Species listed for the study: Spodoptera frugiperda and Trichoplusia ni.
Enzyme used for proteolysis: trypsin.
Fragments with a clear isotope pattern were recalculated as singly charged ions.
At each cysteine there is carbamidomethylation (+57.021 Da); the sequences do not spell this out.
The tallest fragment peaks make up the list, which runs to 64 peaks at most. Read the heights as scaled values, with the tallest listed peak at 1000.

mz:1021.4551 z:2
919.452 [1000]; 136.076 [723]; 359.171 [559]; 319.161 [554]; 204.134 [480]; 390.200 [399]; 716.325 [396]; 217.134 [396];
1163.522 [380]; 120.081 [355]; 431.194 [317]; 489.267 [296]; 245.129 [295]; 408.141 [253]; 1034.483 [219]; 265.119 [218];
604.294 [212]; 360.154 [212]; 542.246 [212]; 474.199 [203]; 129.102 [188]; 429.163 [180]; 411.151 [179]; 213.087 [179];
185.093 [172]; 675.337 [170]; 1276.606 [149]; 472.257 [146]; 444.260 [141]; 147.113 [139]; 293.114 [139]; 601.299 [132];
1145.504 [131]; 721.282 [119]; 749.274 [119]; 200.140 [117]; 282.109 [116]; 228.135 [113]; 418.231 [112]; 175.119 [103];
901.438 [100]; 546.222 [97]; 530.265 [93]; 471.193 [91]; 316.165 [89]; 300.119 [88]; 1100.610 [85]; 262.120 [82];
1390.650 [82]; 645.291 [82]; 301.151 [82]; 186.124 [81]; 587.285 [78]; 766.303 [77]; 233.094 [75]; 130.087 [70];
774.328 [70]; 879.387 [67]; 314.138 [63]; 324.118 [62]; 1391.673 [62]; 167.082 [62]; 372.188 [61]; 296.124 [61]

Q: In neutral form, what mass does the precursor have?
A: Using (m/z − 1.00728) × 2, the mass is 2040.896 Da.

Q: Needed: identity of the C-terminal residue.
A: K (lysine).

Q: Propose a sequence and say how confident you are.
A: {"YEDPFNIEDPFADVADGK": 0.99}

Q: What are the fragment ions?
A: 919.452 [y9], 136.076 [immonium Y], 359.171 [int(PFN)], 319.161 [y3], 204.134 [y2], 390.200 [y4], 716.325 [int(PFNIED)], 217.134 [int(PF-CO)], 1163.522 [y11], 120.081 [immonium F], 431.194 [int(DPFA)], 489.267 [y5], 245.129 [int(PF)], 408.141 [b3], 1034.483 [y10], 265.119 [a2], 604.294 [y6], 360.154 [int(DPF)], 474.199 [int(DPFN)], 129.102 [y1-H2O], 213.087 [int(DP)], 185.093 [int(DP-CO)], 675.337 [y7], 1276.606 [y12], 472.257 [int(PFNI)], 147.113 [y1], 293.114 [b2], 601.299 [int(PFNIE)], 1145.504 [y11-H2O], 749.274 [b6-NH3], 200.140 [int(NI-CO)], 228.135 [int(NI)], 901.438 [y9-H2O], 530.265 [int(PFADV)], 316.165 [int(PFA)], 262.120 [int(FN)], 1390.650 [y13], 301.151 [y3-H2O], 186.124 [y2-H2O], 766.303 [b6], 130.087 [y1-NH3], 879.387 [b7], 372.188 [y4-H2O]

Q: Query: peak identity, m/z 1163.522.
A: The peak at m/z 1163.522 is y11: the last 11 residues (EDPFADVADGK), charge 1+.

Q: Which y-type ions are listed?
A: y1, y2, y3, y4, y5, y6, y7, y9, y10, y11, y12 and y13.